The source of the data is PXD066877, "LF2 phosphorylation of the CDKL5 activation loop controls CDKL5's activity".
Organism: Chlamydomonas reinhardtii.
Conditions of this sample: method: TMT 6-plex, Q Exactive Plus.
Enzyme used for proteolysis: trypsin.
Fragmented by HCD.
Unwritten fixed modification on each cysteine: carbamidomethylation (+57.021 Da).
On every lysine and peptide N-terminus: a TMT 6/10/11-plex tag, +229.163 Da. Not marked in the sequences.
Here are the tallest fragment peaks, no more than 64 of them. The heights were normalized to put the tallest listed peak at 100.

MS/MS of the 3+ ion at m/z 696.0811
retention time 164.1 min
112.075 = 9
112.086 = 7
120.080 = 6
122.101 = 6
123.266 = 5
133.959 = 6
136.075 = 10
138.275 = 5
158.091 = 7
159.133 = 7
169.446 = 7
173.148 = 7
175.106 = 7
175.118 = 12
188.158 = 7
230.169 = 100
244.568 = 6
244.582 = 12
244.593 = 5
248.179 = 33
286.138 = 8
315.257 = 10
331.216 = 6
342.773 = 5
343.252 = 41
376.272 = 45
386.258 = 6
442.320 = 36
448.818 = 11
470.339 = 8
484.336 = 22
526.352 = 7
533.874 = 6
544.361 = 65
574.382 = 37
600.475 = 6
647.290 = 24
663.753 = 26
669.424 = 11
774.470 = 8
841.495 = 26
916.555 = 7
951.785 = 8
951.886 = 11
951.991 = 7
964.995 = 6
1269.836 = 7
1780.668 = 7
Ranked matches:
#1 IVPKAPT[Phospho]PAEPAK [0.99]
Modifications: phosphorylation on T7
Elemental formula: C85[13C]12H164N18[15N]3O26P
Monoisotopic mass: 2085.2208 Da
Neutral mass: 2085.221 Da
Order not fixed by the main ion series: P3-K4, P6-T7, P8-E10, P11-A12
Peak identities:
ion	m/z
tag ion	230.169
y3+	544.361
y1+	376.272
b1+	343.252
b7-H3PO4++	574.382
b2+	442.320
y6+	841.495
b5++	484.336
b4++	448.818
a1+	315.257
y3-H2O+	526.352